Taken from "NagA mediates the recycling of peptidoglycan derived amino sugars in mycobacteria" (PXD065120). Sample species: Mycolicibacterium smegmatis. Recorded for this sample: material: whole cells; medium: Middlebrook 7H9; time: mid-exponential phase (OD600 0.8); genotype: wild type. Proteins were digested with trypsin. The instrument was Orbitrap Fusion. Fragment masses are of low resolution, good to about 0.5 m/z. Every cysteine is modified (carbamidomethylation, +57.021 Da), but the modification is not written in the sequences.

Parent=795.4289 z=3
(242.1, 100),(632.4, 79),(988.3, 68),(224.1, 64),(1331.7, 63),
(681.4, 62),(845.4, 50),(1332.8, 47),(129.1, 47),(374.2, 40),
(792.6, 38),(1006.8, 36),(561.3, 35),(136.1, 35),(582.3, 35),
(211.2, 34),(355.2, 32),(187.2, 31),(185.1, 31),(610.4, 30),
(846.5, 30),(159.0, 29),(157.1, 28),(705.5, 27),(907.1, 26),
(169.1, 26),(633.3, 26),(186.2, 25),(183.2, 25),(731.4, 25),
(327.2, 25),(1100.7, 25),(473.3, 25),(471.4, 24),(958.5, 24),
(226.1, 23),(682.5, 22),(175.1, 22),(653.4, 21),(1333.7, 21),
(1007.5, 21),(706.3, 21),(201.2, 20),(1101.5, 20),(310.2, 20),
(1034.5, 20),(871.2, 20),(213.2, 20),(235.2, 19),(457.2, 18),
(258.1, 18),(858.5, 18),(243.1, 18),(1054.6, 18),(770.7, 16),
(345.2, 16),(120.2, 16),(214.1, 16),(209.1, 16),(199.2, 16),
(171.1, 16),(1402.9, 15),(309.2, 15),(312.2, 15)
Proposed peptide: ASTIPLYVHAPYLINVASANNR
Probability correct: 99%
Mods: none
Elemental formula: C108H170N30O31
Mass error: +0.0 ppm
Intensity explained: 38%
From protein: Endonuclease IV (MSMEG_1383, A0QS81)
Species: Mycolicibacterium smegmatis
Neutral mass: 2383.265 Da
Residues whose order the peaks leave open: A1-S2, T3-I4, P5-H9, P11-L13, I14-N15, S18-N21
Peak assignments: 136.1 is imm(Y) | 157.1 is y1-18 | 159.0 is b2 | 175.1 is y1 | 187.2 is b4^2 | 242.1 is b3-18 | 355.2 is b4-18 | 457.2 is y4-17 | 561.3 is y5 | 632.4 is y6 | 633.3 is y6 isotope | 731.4 is y7 | 770.7 is y14^2 or b14^2 | 845.4 is y8 or b8 | 958.5 is y9 | 1006.8 is y18^2 | 1331.7 is y12 | 1332.8 is y12 isotope | 1402.9 is y13